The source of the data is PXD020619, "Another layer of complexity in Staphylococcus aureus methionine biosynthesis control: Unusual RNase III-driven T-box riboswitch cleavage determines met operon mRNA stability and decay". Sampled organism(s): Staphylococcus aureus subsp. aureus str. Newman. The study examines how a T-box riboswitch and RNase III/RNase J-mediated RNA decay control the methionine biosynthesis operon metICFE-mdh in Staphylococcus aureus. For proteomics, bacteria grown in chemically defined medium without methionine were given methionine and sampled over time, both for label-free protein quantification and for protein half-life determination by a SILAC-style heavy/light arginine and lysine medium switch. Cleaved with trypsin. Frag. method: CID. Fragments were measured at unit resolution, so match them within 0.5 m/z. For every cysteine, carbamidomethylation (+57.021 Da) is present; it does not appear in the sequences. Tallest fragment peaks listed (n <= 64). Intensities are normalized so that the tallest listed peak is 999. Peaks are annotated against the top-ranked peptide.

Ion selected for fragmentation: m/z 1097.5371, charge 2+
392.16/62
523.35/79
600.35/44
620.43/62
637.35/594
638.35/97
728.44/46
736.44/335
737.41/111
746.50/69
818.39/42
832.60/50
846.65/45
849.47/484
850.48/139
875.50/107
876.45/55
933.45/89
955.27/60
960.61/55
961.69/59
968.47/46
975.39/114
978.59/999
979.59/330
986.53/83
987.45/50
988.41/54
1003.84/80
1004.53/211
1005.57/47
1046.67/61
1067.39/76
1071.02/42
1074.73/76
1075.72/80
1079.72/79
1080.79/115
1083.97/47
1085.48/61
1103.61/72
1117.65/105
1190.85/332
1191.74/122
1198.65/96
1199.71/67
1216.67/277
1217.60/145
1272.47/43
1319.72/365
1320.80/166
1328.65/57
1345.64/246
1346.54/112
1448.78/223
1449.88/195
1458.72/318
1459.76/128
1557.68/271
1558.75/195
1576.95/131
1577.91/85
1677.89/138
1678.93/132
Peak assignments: 523.35 is y4, 637.35 is y5 +N, 736.44 is y6 +V, 849.47 is y7 +L, 978.59 is y8 +E, 1190.85 is y10 +VI, 1319.72 is y11 +E, 1448.78 is y12 +E, 1576.95 is y13 +Q, 1677.89 is y14 +T, 955.27 is y16(2+) +CA, 746.50 is b7, 1004.53 is b9 +EE, 1103.61 is b10 +V, 1216.67 is b11 +I, 1345.64 is b12 +E, 1458.72 is b13 +L, 1557.68 is b14 +V, 392.16 is y3-17, 620.43 is y5-17, 832.60 is y7-17, 960.61 is y8-18, 1074.73 is y9-17, 600.35 is b6-18, 728.44 is b7-18, 986.53 is b9-18, 1085.48 is b10-18, 1198.65 is b11-18, 1328.65 is b12-17, 638.35 is y5+i, 737.41 is y6+i, 850.48 is y7+i, 979.59 is y8+i, 1005.57 is b9+i, 1191.74 is y10+i, 1217.60 is b11+i, 1320.80 is y11+i, 1346.54 is b12+i, 1449.88 is y12+i, 1459.76 is b13+i, 1558.75 is b14+i, 1577.91 is y13+i, 1678.93 is y14+i
Ranked matches: {"AVDCATQEEVIELVNNYVK": "confident"}
Calculated monoisotopic mass: 2193.0623 Da; Mass error: -1.2 ppm; Bond coverage: 12 of 18; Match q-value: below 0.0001; Residues whose order the peaks leave open: A1-D3, C4-A5, N16-K19